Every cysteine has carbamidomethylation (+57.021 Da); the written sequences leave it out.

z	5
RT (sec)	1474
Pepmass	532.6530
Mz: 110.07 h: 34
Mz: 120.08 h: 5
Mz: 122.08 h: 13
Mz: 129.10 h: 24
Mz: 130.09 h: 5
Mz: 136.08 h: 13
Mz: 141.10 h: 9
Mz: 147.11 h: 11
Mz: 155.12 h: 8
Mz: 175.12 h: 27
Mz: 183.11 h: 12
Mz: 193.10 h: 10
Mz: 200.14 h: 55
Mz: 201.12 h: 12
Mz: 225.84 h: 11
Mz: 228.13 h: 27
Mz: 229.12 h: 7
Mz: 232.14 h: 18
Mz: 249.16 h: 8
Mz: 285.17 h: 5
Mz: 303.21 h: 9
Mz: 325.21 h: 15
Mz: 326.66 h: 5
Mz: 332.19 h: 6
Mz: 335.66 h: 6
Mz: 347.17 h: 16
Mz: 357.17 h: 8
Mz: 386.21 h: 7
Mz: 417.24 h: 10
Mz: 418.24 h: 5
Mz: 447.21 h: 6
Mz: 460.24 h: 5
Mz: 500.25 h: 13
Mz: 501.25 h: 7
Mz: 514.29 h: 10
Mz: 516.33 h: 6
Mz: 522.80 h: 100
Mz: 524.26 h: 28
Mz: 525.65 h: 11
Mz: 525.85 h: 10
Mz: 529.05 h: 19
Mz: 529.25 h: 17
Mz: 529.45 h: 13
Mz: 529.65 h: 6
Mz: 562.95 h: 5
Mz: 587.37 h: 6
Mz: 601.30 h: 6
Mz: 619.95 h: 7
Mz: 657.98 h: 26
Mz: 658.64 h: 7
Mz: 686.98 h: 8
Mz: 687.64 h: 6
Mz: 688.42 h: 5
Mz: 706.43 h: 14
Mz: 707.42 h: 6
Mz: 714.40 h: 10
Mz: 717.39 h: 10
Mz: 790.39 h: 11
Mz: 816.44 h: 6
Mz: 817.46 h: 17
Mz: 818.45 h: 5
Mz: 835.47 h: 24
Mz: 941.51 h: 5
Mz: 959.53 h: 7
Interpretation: RGATNTSNGDTKENEMHVGSLLN(deam)GR
Confidence: 90%
Not ruled out: none close
Formula: C105H175N37O42S
Monoisotopic mass: 2658.2416 Da
Mass error: -4.9 ppm
Protein: AT-rich interactive domain-containing protein 2 (ARID2, Q68CP9)
Protein positions: 1273-1297
Measured neutral mass: 2658.229 Da
Stretches of unproven order: R1-A3, G9-H17, G19-L21
Peak annotations: H immonium = 110.07, y1 = 175.12, y2 = 232.14, b3 = 285.17, b7-H2O 2+ = 335.66, y3 = 347.17, b4 = 386.21, y4 = 460.24, b5 = 500.25, precursor-H2O 5+ = 529.05, precursor-NH3 5+ = 529.25, precursor-NH3 5+ iso1 = 529.45, precursor-NH3 5+ iso2 = 529.65, b6 = 601.30, y17 3+ = 619.95, y18 3+ = 657.98, y19 3+ = 686.98, y7 = 717.39, y8 = 816.44

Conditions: Taxon: Homo sapiens. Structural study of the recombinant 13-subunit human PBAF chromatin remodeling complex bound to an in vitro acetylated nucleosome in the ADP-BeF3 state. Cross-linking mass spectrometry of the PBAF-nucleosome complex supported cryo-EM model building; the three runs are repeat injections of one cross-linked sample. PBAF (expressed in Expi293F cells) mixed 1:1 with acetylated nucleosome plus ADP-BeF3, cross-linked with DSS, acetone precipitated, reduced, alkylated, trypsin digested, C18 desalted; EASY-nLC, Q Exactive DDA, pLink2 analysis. Sample conditions: strain: Expi293F; material: purified recombinant PBAF complex bound to acetylated nucleosome; treatment: DSS cross-linking with ADP-BeF3. Digestion of the proteins employed trypsin. Acquisition details: instrument Q Exactive, fragmentation HCD.